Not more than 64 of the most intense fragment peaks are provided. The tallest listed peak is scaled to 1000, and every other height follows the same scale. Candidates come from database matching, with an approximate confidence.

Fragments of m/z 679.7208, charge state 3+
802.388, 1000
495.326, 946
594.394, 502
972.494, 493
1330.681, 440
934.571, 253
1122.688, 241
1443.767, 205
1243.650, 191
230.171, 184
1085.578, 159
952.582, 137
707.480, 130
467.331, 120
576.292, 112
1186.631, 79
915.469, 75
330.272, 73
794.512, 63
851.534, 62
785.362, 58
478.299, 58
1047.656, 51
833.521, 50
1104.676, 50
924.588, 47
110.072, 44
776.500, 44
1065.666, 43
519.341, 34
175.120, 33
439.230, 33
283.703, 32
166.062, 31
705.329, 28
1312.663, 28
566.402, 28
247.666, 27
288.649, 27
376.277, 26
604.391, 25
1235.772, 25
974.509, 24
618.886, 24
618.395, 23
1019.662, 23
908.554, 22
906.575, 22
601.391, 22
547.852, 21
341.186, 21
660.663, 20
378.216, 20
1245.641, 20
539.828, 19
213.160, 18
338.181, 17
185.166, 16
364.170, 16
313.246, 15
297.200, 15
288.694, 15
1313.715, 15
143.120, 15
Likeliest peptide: K(+229.16)HVLSGTLGIPEHTYR (near certain)
Mods: a TMT 6/10/11-plex tag on K1
Chemical formula: C89[13C]4H150N25[15N]O25
Monoisotopic mass: 2036.1370 Da
Error: +1.8 ppm
Cleavages seen: 14 of 15
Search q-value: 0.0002
Protein match: Thy-1 membrane glycoprotein (Thy1, P01831)
Position in protein: 61-76
Protein's organism: Mus musculus
Measured neutral mass: 2036.141 Da
Assigned peaks:
- immonium H, 110.072
- y1, 175.120
- internal VL-CO, 185.166
- internal VL, 213.160
- intact tag, 230.171
- y4²⁺, 288.649
- b3-H2O²⁺, 288.694
- a1, 330.272
- y2, 338.181
- y3, 439.230
- a2, 467.331
- b2-NH3, 478.299
- b2, 495.326
- a3, 566.402
- y4, 576.292
- b3, 594.394
- b10²⁺, 618.395
- y5, 705.329
- b4, 707.480
- b5-H2O, 776.500
- y6-NH3, 785.362
- b5, 794.512
- y6, 802.388
- b6-H2O, 833.521
- b6, 851.534
- y7, 915.469
- a7, 924.588
- b7-H2O, 934.571
- b7, 952.582
- y8, 972.494
- b8-H2O, 1047.656
- b8, 1065.666
- y9, 1085.578
- b9-H2O, 1104.676
- b9, 1122.688
- y10, 1186.631
- b10, 1235.772
- y11, 1243.650
- y12-H2O, 1312.663
- y12, 1330.681
- y13, 1443.767

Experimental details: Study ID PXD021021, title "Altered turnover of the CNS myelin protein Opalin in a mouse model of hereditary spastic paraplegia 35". Sample: Mus musculus. Myelin purified from brain by sucrose gradient; acetone precipitation, DTT reduction, acrylamide alkylation, trypsin digestion, TMTsixplex labelling, OFFGEL fractionation (12 fractions), StageTip desalting; Easy-nLC C18 60 min gradient, Orbitrap Velos HCD top10. Sample details: material: brain myelin; mixed conditions: wild type and FA2H knockout at 6, 13 and 17 months. Proteins were proteolysed with trypsin. Data were collected on LTQ Orbitrap Velos. Fragments with a clear isotope pattern were recalculated as singly charged ions.